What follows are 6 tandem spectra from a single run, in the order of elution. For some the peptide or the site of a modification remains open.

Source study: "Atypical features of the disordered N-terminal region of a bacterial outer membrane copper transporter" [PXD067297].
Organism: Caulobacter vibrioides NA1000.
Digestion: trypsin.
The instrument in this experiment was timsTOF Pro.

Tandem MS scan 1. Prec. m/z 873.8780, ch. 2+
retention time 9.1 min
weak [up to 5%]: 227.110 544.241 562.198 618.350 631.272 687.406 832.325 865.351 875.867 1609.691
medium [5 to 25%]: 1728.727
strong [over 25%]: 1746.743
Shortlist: {"HN(+0.98)GHDAAQGQVSSTEAH": 0.85}
Modifications: deamidation on N2
Monoisotopic mass: 1745.7354 Da
Precursor error: +3.5 ppm
Stretches of unproven order: N2-D5, A6-Q8, G9-V11, S13-E15, A16-H17
Assigned peaks: y(2) (227.11), y(5) (544.24), b(5) (562.20), y(6) (631.27), b(8) (832.33), parent-NH3^2+ (865.35), y(16) (1609.69), parent (1746.74)

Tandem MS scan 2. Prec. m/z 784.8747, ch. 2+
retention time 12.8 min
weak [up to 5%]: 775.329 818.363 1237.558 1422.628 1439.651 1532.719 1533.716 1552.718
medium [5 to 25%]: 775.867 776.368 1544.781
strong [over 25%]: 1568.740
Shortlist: {"ERPRPDYEAVGQK plus an aluminium ion in place of three protons (+23.958 Da), site not determined": 0.40}
Assigned peaks: b(6) (775.33), parent-H2O^2+ (775.87), parent-NH3^2+ (776.37), b(10) (1237.56), b(12) (1422.63), parent (1568.74)

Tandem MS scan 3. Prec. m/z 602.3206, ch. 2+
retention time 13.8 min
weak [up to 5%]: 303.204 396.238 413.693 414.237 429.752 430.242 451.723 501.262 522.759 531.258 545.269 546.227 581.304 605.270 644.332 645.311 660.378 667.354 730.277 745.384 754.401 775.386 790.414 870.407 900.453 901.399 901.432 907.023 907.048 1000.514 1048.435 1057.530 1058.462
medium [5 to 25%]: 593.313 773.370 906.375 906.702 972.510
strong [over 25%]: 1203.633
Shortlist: {"SSVRDVEQVGK": 0.99}
Modifications: none
Monoisotopic mass: 1202.6255 Da
Precursor error: +0.9 ppm
Specificity: one end was not made by the enzyme
Stretches of unproven order: S1-R4
Assigned peaks: y(3) (303.20), y(4)-NH3 (414.24), b(4) (430.24), b(5) (545.27), parent-H2O^2+ (593.31), b(6) (644.33), a(7) (745.38), b(7) (773.37), b(8) (901.43), a(9) (972.51), b(9) (1000.51), b(10) (1057.53), parent (1203.63)

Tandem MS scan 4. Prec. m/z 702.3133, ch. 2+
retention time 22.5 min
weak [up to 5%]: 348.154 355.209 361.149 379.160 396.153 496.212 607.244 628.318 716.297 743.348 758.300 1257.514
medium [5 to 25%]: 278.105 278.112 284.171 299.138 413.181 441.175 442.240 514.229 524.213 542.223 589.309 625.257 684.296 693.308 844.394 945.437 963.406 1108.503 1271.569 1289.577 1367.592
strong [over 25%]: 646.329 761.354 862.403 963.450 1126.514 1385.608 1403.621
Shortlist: {"GGYYTTDGFSAHK": 0.99}
Modifications: none
Monoisotopic mass: 1402.6153 Da
Precursor error: -2.3 ppm
Specificity: one end was not made by the enzyme
Stretches of unproven order: none
Assigned peaks: b(3) (278.11), y(2) (284.17), y(3) (355.21), a(4) (413.18), b(4) (441.18), y(4) (442.24), a(5) (514.23), b(5)-H2O (524.21), b(5) (542.22), y(5) (589.31), b(6)-H2O (625.26), y(6)-H2O (628.32), y(6) (646.33), parent-H2O^2+ (693.31), y(7)-H2O (743.35), b(7) (758.30), y(7) (761.35), y(8)-H2O (844.39), y(8) (862.40), y(9)-H2O (945.44), y(9) (963.45), y(10)-H2O (1108.50), y(10) (1126.51), b(12) (1257.51), y(11)-H2O (1271.57), y(11) (1289.58), parent (1403.62)

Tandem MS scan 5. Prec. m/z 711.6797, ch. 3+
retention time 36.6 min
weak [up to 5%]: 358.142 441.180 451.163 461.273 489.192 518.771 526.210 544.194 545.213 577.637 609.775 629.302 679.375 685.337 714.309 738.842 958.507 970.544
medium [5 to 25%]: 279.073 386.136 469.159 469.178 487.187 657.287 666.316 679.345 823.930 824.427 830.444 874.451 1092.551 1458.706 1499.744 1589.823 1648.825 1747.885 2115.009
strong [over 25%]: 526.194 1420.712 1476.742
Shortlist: {"C(+39.99)ELTGIGPMVGHNVSHSNIK": 0.40}
Assigned peaks: a(3) (358.14), b(3) (386.14), y(4) (461.27), b(4)-H2O (469.18), b(4) (487.19), b(5)-H2O (526.19), b(6) (657.29), b(7) (714.31), y(16)^2+ (823.93), y(16)^2+ M+1 (824.43), y(17)^2+ (874.45), y(10) (1092.55), y(14)-H2O (1458.71), y(14) (1476.74), y(15) (1589.82), y(17) (1747.89)

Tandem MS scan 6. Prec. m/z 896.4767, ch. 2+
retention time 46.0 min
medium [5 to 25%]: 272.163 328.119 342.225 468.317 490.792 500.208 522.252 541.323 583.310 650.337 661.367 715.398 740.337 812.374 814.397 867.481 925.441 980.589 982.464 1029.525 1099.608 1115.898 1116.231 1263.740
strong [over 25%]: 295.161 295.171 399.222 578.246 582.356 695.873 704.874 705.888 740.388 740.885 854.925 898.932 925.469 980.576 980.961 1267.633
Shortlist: {"LLIQNGEVITGSNSALY": 0.85}
Modifications: none
Monoisotopic mass: 1790.9414 Da
Precursor error: -1.4 ppm
Specificity: one end was not made by the enzyme
Stretches of unproven order: L1-Q4, G6-V8, T10-A15, L16-Y17
Assigned peaks: y(2) (295.16), int. GEVI (399.22), b(4) (468.32), b(5) (582.36), y(8) (812.37), b(8) (867.48), y(9) (925.47), b(9) (980.58)